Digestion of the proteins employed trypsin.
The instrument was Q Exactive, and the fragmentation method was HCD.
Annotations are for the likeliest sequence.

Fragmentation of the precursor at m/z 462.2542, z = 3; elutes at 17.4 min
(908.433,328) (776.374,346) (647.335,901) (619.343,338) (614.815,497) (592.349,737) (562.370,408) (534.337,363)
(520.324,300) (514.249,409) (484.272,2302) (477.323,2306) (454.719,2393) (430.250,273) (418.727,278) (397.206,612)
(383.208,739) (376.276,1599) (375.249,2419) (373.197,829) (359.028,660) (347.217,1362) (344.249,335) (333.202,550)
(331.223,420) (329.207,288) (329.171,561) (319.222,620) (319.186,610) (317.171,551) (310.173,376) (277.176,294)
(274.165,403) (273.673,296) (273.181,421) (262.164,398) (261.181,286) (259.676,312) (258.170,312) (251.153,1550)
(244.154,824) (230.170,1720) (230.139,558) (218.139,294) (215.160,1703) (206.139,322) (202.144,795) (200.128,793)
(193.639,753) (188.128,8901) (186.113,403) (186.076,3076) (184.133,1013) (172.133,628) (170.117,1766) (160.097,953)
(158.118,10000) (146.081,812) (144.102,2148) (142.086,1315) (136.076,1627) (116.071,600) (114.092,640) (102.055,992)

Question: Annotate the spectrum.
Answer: 376.276 [y1 +K[TMT6plex]] | 477.323 [y2 +T] | 592.349 [y3 +D] | 193.639 [b1(2+) +[TMT6plex]-R] | 251.153 [b2(2+) +D] | 397.206 [b4(2+) +YE] | 908.433 [b5 +D] | 454.719 [b5(2+)] | 484.272 [b2-NH3] | 647.335 [b3-NH3] | 776.374 [b4-NH3] | 102.055 [imm(E)] | 136.076 [imm(Y)] | 230.170 [tag ion]

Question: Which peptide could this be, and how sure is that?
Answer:
#1 [TMT6plex]-RDYEDTK[TMT6plex], probability 0.98

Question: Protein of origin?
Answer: Nebulin (Neb, A0A571BF58), residues 5259 to 5265.

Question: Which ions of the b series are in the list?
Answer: b1, b2, b4 and b5.

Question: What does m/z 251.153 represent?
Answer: m/z 251.153, ion b2(2+), the first 2 residues (RD), charge 2+.